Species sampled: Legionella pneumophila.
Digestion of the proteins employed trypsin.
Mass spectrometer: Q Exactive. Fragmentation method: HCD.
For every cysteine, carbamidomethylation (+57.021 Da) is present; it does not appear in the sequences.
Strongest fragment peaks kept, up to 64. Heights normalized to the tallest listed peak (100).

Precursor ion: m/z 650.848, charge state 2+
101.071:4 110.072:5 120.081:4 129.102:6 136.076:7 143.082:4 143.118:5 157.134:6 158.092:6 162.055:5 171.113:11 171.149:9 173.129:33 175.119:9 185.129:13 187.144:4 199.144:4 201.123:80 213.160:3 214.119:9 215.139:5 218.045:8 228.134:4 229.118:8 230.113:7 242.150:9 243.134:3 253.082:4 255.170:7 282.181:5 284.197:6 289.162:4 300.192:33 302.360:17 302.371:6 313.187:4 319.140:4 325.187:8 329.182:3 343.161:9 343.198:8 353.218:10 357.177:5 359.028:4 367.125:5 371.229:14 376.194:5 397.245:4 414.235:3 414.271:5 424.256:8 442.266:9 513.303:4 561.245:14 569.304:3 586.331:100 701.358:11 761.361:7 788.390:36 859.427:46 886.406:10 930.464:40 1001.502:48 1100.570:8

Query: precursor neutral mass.
With 1.00728 as the proton mass, (m/z − 1.00728) × 2 = 1299.681 Da.

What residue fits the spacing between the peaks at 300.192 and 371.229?
gap=71.037; residue=alanine (A); residue mass=71.037

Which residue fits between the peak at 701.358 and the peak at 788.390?
gap=87.032; residue=serine (S); residue mass=87.032

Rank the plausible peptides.
SLVAAASDPISGGR [99%]

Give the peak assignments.
int AA: 143.082
int VA-CO: 143.118
y1-NH3: 158.092
int VA: 171.113
a2: 173.129
y1: 175.119
b2: 201.123
int LV: 213.160
int AAA: 214.119
int AAS: 230.113
int VAA: 242.150
b3-H2O: 282.181
int LVA: 284.197
y3: 289.162
b3: 300.192
int VAAA: 313.187
b4-H2O: 353.218
b4: 371.229
y4: 376.194
a5: 414.271
b5-H2O: 424.256
b5: 442.266
b6: 513.303
y6-NH3: 569.304
y6: 586.331
y7: 701.358
y8: 788.390
y9: 859.427
y10: 930.464
y11: 1001.502
y12: 1100.570

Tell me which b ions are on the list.
b2, b3, b4, b5 and b6.